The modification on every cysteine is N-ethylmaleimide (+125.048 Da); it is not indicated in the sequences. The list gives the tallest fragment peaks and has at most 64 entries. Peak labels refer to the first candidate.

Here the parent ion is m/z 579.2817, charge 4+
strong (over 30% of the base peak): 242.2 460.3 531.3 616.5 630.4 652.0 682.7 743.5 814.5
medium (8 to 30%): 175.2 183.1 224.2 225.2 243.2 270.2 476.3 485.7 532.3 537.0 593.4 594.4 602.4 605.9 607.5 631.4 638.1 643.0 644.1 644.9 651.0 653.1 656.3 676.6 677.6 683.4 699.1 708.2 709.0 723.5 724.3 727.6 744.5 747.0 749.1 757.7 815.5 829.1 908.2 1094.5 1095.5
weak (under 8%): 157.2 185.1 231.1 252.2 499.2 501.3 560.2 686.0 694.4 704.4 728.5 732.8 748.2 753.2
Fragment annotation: 682.7 b12++ or y19+++, 531.3 y5+, 630.4 y6+, 242.2 a2+, 743.5 y7+, 460.3 y4+, 814.5 y8+, 605.9 y17+++, 644.1 y18+++, 744.5 y7+ M+1, 631.4 y6+ M+1, 175.2 y1+, 815.5 y8+ M+1, 908.2 y17++, 532.3 y5+ M+1, 476.3 y9++, 829.1 y15++, 270.2 b2+, 485.7 y13+++, 252.2 b2-H2O+
Best candidate: (+42.01)-NIDDGTSDRPYSHALVAGIDR (0.85)
PTMs: acetylation on the N-terminus
Chemical formula: C97H152N30O36
Share of listed intensity explained: 51%
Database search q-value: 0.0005
Protein match: Large ribosomal subunit protein eL27 (RPL27, P61353)
Position in protein: 28-48
Order not shown by the fragments: N1-I2, G5-T6, S7-D8, R9-S12, G18-D20

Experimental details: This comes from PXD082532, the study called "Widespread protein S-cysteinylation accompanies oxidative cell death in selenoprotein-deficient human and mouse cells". Species in the dataset: Homo sapiens and Mus musculus. Conditions of this sample: extract: in-gel tryptic digest. The protease used was trypsin. Precursors were fragmented using HCD; instrument: Orbitrap Fusion Lumos. Low-resolution MS/MS; allow 0.5 m/z on fragment masses.